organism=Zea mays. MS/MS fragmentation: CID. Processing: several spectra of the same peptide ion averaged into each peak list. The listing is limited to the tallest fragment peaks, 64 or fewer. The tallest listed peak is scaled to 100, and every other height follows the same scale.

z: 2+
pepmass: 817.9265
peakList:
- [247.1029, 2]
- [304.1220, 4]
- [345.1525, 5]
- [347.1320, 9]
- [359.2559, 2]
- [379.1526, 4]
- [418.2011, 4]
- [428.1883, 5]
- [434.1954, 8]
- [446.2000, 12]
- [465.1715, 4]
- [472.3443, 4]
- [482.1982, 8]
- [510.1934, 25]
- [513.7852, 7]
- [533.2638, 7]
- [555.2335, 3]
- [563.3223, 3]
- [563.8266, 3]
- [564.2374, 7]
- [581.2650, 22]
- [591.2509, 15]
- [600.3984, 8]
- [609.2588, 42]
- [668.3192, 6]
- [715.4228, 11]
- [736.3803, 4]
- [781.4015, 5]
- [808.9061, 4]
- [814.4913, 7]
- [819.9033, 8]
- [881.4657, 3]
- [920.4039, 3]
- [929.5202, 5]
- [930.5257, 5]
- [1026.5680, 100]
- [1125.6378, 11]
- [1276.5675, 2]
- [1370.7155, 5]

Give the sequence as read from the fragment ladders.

In neutral form, the 2+ precursor at m/z 817.9265 has a mass of 1633.838 Da.

The y-ion series, read from the C-terminus, with a start of 19.018 (water plus a proton):
y? 359.2559: +340.2381 = residues not identified by this step
y? 472.3443: +113.0884 = L/I
y? 600.3984: +128.0541 = Q
y? 715.4228: +115.0244 = a mass that would fit D
y? 814.4913: +99.0685 = V
y? 929.5202: +115.0289 = D
y? 1026.5680: +97.0478 = P
y? 1125.6378: +99.0698 = V
y? 1370.7155: +245.0777 = tentatively M + N, order unknown
Whole peptide (MH+) minus the last y ion: 264.13 = tentatively T + Y, order unknown

Here is the b series, read from the N-terminus and starting from a proton (1.007):
b? 379.1526: +378.1453 = residues not identified by this step
b? 510.1934: +131.0408 = M
b? 609.2588: +99.0654 = V
b? 920.4039: +311.1451 = residues not identified by this step
b? 1276.5675: +356.1636 = residues not identified by this step
Last b ion to whole peptide (MH+, less water): 340.27 = residues not identified by this step

Joining the ladders at b 379.1526 and y 1370.7155: 114.02 = residues not identified by this step

That gives [264.13 Da][114.02 Da]MVPDV[115.0244 Da]QL[340.2381 Da]; these steps do not settle the rest. Leu and Ile weigh the same, so both are written L.

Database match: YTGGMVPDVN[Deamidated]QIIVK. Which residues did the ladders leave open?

- YT: calculated 264.111, observed 264.13
- GG: calculated 114.043, observed 114.02
- N[Deamidated]: calculated 115.027, observed 115.0244
- IVK: calculated 340.247, observed 340.2381
The peptide's calculated mass is 1633.839 Da.

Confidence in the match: 95%
Peak assignments: b(2)-H2O = 247.1029 | b(3)-H2O = 304.1220 | internal GGMV = 345.1525 | internal TGGM = 347.1320 | y(3) = 359.2559 | b(4) = 379.1526 | y(4) = 472.3443 | a(5) = 482.1982 | b(5) = 510.1934 | y(9)++ = 513.7852 | internal PDVN[Deamidated]Q = 555.2335 | y(10)++ = 563.3223 | y(10)++ 13C = 563.8266 | a(6) = 581.2650 | b(6)-H2O = 591.2509 | y(5) = 600.3984 | b(6) = 609.2588 | internal PDVN[Deamidated]QI = 668.3192 | y(6) = 715.4228 | y(14)++ = 736.3803 | parent-H2O++ = 808.9061 | y(7) = 814.4913 | b(9) = 920.4039 | y(8) = 929.5202 | y(8) 13C = 930.5257 | y(9) = 1026.5680 | y(10) = 1125.6378 | b(12) = 1276.5675 | y(13) = 1370.7155